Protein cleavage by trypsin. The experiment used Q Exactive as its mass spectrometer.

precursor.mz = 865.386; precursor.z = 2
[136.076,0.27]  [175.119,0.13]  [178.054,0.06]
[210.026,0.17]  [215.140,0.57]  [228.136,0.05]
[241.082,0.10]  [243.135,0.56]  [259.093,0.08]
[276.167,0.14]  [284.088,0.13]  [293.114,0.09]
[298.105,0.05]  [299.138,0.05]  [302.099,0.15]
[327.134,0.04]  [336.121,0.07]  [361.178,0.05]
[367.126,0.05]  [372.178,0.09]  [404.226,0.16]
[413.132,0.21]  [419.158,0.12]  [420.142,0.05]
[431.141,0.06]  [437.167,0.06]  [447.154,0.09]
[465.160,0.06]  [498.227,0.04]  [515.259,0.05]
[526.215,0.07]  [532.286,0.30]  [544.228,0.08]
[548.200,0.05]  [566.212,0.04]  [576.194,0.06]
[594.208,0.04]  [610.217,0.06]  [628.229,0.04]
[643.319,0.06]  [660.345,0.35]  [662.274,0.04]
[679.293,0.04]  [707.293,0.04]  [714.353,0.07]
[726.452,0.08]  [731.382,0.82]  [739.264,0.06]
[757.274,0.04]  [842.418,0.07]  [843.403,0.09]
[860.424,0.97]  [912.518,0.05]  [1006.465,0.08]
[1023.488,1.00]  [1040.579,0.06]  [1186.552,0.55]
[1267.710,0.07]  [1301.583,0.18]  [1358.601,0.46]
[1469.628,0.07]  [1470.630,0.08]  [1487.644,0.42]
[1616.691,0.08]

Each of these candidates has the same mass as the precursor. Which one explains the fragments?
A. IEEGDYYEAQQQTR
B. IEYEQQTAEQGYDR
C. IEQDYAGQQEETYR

A = IEEGDYYEAQQQTR. b and y ions with a match: 17 for A, 4 for B and 4 for C.

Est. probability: 0.99
Annotated peaks:
y1	175.119
y2	276.167
y3	404.226
y4	532.286
y5	660.345
y6	731.382
y7	860.424
y8	1023.488
y9	1186.552
y10	1301.583
y11	1358.601
y12	1487.644
y13	1616.691
b2	243.135
b3	372.178
b5	544.228
b6	707.293
y4-NH3	515.259
y5-NH3	643.319
y6-NH3	714.353
y7-H2O	842.418
y7-NH3	843.403
y8-NH3	1006.465
y12-H2O	1469.628
y12-NH3	1470.630
b5-H2O	526.215
a2	215.140
a6	679.293
internal EE-H2O	241.082
internal EE	259.093
internal EGD-H2O	284.088
internal YE	293.114
internal YY-CO	299.138
internal EGD	302.099
internal YY	327.134
internal GDY	336.121
internal EEGD	431.141
internal EGDY	465.160
immonium Y	136.076